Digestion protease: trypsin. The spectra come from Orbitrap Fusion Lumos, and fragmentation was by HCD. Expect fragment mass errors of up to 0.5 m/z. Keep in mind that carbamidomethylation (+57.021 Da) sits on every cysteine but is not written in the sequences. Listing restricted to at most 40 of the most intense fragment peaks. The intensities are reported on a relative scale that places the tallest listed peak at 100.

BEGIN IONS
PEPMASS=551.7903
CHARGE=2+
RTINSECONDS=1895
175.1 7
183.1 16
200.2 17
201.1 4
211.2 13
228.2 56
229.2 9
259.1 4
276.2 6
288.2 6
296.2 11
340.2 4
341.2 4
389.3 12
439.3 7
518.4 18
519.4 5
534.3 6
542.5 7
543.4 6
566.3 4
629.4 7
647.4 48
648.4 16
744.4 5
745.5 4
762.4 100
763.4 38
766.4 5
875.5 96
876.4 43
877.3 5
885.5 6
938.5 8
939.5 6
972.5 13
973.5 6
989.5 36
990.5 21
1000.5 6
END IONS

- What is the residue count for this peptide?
  It has 9 residues.

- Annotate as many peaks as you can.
  m/z 175.1: y1+
m/z 276.2: y2+
m/z 389.3: y3+
m/z 518.4: y4+
m/z 647.4: y5+
m/z 762.4: y6+
m/z 875.5: y7+
m/z 989.5: y8+
m/z 228.2: b2+
m/z 259.1: y2-NH3+
m/z 629.4: y5-H2O+
m/z 744.4: y6-H2O+
m/z 972.5: y8-NH3+
m/z 211.2: b2-NH3+
m/z 439.3: b4-NH3+
m/z 200.2: a2+
m/z 519.4: y4+ isotope
m/z 648.4: y5+ isotope
m/z 763.4: y6+ isotope
m/z 876.4: y7+ isotope
m/z 973.5: y8-NH3+ isotope
m/z 990.5: y8+ isotope

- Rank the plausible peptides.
  LNIDEELTR
Reliability: 99%

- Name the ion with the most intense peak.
  What appears at m/z 762.4 is y6+, namely the last 6 residues (DEELTR), charge 1+.